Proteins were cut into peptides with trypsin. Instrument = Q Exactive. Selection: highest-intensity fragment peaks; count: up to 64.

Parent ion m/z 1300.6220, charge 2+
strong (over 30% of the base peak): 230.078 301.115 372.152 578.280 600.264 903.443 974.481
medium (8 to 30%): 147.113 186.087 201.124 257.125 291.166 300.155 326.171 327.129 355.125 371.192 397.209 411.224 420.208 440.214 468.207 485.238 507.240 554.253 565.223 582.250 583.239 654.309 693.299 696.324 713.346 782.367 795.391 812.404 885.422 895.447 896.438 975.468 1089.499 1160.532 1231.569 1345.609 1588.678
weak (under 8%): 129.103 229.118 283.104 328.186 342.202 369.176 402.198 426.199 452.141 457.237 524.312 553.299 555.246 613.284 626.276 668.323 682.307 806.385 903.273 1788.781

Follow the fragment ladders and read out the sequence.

The 2+ precursor at m/z 1300.6220 corresponds to a neutral mass of 2599.229 Da.

In the y series, reading runs from the C-terminus and begins at water plus a proton (19.018):
y1 147.113: +128.095 = K
y3 291.166: +144.053 = possibly G + S
y4 420.208: +129.042 = E
y5 507.240: +87.032 = S
y6 578.280: +71.040 = A
y7 693.299: +115.019 = D
y8 806.385: +113.086 = L/I
y9 903.443: +97.058 = P
y10 974.481: +71.038 = A
y11 1089.499: +115.018 = D
y12 1160.532: +71.033 = A
y13 1231.569: +71.037 = A
y14 1345.609: +114.040 = N
y16 1588.678: +243.069 = possibly D + Q, or E + N
Remaining mass between the last y ion and MH+: 1011.56 = a stretch that the mass alone does not identify

Series: b; read from: N-terminus; start: a proton (1.007):
b2 230.078: +229.071 = possibly D + N
b3 301.115: +71.037 = A
b4 372.152: +71.037 = A
b5 485.238: +113.086 = L/I
b6 600.264: +115.026 = D
b7 713.346: +113.082 = L/I
b8 812.404: +99.058 = V

Across the two ladders, b 812.404 to the complement of y 1588.678: 200.16 = a stretch that the mass alone does not identify

These steps get as far as <229.071>AALDLV<200.16><243.069>NAADAPLDASE<144.053>K, leaving the gaps open. I and L are not distinguished.

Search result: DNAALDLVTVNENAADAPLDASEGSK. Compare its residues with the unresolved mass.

Gap 229.071 -> DN (229.070)
Gap 200.16 -> TV (200.116)
Gap 243.069 -> NE (243.086)
Gap 144.053 -> GS (144.053)
The whole peptide comes to 2599.225 Da, against 2599.229 measured.

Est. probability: 98%
Labelled peaks: 129.103 (y1-H2O) | 147.113 (y1) | 186.087 (internal NA) | 201.124 (internal VT) | 229.118 (internal LD) | 230.078 (b2) | 257.125 (internal NAA) | 283.104 (b3-H2O) | 291.166 (y3) | 300.155 (internal ALD) | 301.115 (b3) | 326.171 (internal PLD) | 328.186 (internal DLV) | 342.202 (internal LDL) | 355.125 (b4-NH3) | 371.192 (internal AALD) | 372.152 (b4) | 397.209 (internal DAPL) | 402.198 (y4-H2O) | 420.208 (y4) | 457.237 (a5) | 468.207 (b5-NH3) | 485.238 (b5) | 507.240 (y5) | 578.280 (y6) | 582.250 (b6-H2O) | 583.239 (b6-NH3) | 600.264 (b6) | 613.284 (internal PLDASE) | 693.299 (y7) | 696.324 (b7-NH3) | 713.346 (b7) | 795.391 (b8-NH3) | 806.385 (y8) | 812.404 (b8) | 885.422 (y9-H2O) | 895.447 (b9-H2O) | 896.438 (b9-NH3) | 903.443 (y9) | 974.481 (y10) | 1089.499 (y11) | 1160.532 (y12) | 1231.569 (y13) | 1345.609 (y14) | 1588.678 (y16)